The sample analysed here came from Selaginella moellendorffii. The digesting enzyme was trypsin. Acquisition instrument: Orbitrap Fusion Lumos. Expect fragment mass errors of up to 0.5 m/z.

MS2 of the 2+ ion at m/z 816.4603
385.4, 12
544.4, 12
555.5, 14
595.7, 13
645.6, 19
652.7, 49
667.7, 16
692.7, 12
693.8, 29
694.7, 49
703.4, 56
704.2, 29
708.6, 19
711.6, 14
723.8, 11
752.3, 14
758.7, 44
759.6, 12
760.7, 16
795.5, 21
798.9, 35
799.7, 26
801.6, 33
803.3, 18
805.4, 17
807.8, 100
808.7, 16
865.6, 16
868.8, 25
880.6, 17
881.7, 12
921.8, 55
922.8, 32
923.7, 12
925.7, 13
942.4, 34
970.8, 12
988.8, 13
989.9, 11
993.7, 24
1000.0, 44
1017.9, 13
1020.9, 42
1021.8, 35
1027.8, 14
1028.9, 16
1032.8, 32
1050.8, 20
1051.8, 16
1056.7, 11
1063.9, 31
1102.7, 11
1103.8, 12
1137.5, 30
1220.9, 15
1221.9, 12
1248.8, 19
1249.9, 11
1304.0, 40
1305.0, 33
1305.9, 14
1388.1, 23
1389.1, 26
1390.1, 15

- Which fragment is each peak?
  544.4 y5 | 645.6 y6 | 652.7 y12²⁺ | 703.4 y13²⁺ | 711.6 b7 | 758.7 y7 | 759.6 y7 iso1 | 807.8 p-H2O²⁺ | 921.8 y8 | 922.8 y8 iso1 | 970.8 b9-NH3 | 1020.9 y9 | 1304.0 y12 | 1305.0 y12 iso1

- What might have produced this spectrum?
  LNTPSVVYITNLAAR, probability 99%

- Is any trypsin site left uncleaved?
  None were missed.

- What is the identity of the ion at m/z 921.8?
  m/z 921.8 is labelled y8, which refers to the last 8 residues (YITNLAAR), charge 1+.

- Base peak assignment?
  m/z: 807.8 | Ion: p-H2O²⁺ | Description: the whole peptide after loss of water